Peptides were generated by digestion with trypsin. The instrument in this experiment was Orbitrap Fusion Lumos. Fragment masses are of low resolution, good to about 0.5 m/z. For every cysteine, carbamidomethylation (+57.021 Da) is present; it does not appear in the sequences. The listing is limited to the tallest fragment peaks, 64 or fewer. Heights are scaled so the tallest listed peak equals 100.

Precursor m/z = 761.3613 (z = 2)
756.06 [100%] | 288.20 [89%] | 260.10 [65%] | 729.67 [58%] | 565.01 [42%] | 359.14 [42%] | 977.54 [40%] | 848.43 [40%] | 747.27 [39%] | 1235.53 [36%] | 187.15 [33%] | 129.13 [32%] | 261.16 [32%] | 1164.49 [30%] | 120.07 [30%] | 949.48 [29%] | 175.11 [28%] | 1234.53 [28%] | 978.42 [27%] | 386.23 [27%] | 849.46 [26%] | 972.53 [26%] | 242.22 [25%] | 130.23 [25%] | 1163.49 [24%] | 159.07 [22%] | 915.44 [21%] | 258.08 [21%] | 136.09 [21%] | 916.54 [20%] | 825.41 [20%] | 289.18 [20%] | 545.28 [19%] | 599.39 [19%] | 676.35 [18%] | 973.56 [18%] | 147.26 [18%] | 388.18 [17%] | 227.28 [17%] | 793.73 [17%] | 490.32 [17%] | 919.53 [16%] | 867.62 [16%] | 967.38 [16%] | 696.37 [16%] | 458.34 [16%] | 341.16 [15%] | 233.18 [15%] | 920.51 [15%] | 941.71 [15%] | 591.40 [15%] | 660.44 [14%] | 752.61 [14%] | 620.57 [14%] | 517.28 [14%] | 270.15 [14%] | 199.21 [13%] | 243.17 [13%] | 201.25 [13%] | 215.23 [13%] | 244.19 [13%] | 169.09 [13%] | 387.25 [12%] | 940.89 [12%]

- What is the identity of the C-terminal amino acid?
  Residue: arginine (R).

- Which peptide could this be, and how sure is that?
  TWAWETAMEQIR (99%)

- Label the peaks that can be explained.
  159.07 = Imm-W | 175.11 = y1 | 260.10 = a2 | 270.15 = b2-H2O or y2-H2O | 288.20 = y2 or b2 | 341.16 = b3-H2O | 359.14 = b3 | 517.28 = a4 | 545.28 = b4 or y4 | 676.35 = y5 | 747.27 = y6 | 752.61 = precursor-H2O(2+) | 848.43 = y7 | 849.46 = y7 isotope | 977.54 = y8 | 978.42 = y8 isotope | 1163.49 = y9 | 1234.53 = b10 or y10